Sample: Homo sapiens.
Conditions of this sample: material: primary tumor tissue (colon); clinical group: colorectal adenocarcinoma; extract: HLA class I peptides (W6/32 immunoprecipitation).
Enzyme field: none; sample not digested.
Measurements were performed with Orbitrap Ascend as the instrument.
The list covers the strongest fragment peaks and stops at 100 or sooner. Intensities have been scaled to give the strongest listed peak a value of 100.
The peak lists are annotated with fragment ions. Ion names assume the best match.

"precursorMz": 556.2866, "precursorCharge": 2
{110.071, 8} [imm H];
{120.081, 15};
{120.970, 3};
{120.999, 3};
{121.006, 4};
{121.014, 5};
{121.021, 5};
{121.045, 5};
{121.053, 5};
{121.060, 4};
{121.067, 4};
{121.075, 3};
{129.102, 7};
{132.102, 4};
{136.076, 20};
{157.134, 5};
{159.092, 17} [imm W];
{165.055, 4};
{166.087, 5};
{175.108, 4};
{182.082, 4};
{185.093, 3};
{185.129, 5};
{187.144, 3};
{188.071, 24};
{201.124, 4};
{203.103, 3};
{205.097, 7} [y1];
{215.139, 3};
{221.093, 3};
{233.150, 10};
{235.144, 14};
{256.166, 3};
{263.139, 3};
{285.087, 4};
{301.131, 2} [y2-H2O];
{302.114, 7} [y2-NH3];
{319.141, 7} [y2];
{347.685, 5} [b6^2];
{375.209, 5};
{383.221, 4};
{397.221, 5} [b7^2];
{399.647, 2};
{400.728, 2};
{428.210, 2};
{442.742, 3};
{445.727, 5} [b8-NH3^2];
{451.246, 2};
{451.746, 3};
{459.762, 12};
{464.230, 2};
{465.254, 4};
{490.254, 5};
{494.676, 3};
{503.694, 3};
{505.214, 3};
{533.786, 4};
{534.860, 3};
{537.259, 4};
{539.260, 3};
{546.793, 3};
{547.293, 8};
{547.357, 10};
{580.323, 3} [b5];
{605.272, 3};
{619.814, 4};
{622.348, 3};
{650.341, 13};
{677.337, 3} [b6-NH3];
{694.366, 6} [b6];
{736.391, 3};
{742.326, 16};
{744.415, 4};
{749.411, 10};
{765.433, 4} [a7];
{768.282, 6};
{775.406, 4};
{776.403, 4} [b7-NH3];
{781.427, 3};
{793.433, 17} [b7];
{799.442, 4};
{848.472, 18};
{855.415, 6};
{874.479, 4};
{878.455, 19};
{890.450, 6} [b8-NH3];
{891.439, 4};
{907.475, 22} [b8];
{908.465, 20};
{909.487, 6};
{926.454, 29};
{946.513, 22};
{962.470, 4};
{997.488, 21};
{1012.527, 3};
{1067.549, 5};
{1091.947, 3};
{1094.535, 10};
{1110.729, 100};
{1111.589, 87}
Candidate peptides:
* KSHNLNVNW	90%
Modified residues: none | Molecular formula: C49H74N16O14 | Calculated mass: 1110.5570 Da | Precursor mass error: +1.4 ppm | Share of listed intensity explained: 15% | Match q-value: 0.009 | From protein: Regulator of MON1-CCZ1 complex (RMC1, Q96DM3) | Location: 148-156 | Species: Homo sapiens | Neutral mass: 1110.559 Da | Stretches of unproven order: K1-L5
Further peaks fit a co-eluting peptide: VYHHLVETL (2+), giving y1 132.10, y2 233.15, b2 263.14, b4 537.26, b5 650.34, b6 749.41, b7 878.46